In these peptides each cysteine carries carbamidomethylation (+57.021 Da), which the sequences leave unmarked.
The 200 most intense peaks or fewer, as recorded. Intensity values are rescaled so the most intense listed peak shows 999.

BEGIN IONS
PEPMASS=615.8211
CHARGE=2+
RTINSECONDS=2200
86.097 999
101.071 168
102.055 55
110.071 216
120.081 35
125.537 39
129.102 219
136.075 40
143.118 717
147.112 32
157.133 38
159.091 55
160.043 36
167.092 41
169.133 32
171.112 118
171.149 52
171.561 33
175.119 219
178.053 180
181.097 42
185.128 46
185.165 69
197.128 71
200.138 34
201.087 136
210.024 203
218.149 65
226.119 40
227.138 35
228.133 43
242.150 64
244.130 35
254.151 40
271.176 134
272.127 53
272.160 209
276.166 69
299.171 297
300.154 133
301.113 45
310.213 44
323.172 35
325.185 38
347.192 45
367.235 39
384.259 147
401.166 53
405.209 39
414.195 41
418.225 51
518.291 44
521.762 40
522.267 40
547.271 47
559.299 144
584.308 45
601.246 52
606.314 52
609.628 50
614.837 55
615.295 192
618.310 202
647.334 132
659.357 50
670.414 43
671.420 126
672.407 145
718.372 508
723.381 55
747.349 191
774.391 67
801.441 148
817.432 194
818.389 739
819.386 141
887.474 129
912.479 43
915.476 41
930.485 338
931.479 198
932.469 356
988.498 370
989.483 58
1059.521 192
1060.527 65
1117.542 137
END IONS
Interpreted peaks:
y1	175.119
y3	405.209
y4	518.291
y5	647.334
y6	718.372
y7	817.432
y8	932.469
y10	1117.542
b2	171.112
b3	299.171
b4	414.195
b6	584.308
y9-H2O 2+	521.762
a2	143.118
a3	271.176
int VAE	300.154
int GQD	301.113
Imm-L/I	86.097
Imm-Q	101.071
Imm-E	102.055
y9-H2O 2+ isotope	522.267
Leading candidate: LGQDVAELTER, probability 99%
Modified residues: none
Elemental formula: C51H87N15O20
Calculated mass: 1229.6252 Da
Bonds covered: 9 of 10
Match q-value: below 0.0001
Observed mass: 1229.628 Da
Residues the ladder does not order: T9-E10

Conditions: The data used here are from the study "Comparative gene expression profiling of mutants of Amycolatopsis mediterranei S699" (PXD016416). Source species: Amycolatopsis mediterranei S699. Experimental condition: material: cells. Proteins were proteolysed with trypsin. The instrument used was Q Exactive.